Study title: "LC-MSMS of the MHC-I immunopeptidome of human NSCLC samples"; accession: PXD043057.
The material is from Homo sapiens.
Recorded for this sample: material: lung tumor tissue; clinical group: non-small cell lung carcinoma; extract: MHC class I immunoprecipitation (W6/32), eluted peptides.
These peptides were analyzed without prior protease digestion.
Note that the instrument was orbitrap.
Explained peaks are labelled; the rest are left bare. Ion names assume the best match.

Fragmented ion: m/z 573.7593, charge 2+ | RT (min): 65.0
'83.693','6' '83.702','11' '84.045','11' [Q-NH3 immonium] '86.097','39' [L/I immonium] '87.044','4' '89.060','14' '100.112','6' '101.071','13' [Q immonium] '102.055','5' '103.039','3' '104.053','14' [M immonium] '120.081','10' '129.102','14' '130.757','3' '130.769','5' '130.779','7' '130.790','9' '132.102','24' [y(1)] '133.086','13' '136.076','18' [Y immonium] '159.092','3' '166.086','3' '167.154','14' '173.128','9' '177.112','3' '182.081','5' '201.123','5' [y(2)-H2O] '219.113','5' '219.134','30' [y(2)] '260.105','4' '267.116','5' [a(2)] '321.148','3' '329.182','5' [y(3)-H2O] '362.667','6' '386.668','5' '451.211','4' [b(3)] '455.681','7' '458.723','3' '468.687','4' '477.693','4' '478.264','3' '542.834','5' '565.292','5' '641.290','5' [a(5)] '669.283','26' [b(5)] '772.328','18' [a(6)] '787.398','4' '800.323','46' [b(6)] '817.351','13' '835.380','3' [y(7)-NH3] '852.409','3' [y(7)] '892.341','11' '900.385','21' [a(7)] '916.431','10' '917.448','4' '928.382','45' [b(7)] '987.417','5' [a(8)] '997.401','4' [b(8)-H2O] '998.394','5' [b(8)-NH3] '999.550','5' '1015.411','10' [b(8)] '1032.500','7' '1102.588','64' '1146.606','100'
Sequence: YMRSMMQSL (99%)
PTMs: none; Error: +0.8 ppm; Explained intensity: 46%; Neutral mass: 1145.504 Da